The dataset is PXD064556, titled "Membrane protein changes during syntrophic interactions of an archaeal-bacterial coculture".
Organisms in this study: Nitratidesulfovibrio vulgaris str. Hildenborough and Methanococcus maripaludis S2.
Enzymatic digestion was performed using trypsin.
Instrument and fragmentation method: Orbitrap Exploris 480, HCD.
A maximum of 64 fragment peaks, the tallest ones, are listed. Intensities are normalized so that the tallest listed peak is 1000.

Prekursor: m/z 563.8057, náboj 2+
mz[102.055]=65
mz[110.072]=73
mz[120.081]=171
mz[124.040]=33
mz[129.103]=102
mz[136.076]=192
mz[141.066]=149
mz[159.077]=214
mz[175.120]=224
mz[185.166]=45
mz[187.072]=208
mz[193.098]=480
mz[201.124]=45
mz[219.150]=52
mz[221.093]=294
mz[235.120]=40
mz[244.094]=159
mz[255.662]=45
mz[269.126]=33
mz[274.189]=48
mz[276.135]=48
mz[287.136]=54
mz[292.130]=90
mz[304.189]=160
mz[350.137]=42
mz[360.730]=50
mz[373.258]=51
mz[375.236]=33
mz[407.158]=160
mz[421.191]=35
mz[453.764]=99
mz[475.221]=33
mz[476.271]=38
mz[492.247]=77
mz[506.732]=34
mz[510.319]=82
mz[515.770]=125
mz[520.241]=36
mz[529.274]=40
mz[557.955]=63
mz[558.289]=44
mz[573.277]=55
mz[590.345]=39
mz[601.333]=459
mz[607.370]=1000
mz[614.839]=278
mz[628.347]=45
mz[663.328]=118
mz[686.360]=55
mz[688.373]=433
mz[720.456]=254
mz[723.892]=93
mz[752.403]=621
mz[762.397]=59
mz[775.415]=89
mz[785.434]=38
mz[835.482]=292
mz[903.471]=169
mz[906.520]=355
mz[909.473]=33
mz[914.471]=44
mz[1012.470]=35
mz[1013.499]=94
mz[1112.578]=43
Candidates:
#1 GYADLPHVVR: 99%
Formula: C51H79N15O14
Error: +3.3 ppm
Intensity explained: 52%
Cleavages seen: 8 of 9
Source protein: S-adenosylmethionine synthase (metK, Q729A3)
Observed mass: 1125.597 Da
Identified fragments: 607.370 -> y(5); 193.098 -> a(2); 906.520 -> y(8); 221.093 -> b(2); 835.482 -> y(7); 720.456 -> y(6); 175.120 -> y(1); 159.077 -> int. AD-CO; 187.072 -> int. AD; 136.076 -> Imm-Y; 304.189 -> y(5)^2+; 407.158 -> b(4); 453.764 -> y(8)^2+; 292.130 -> b(3); 510.319 -> y(4); 492.247 -> a(5); 110.072 -> Imm-H; 373.258 -> y(3); 360.730 -> y(6)^2+; 274.189 -> y(2); 350.137 -> int. YAD; 235.120 -> int. PH; 590.345 -> y(5)-NH3; 520.241 -> b(5)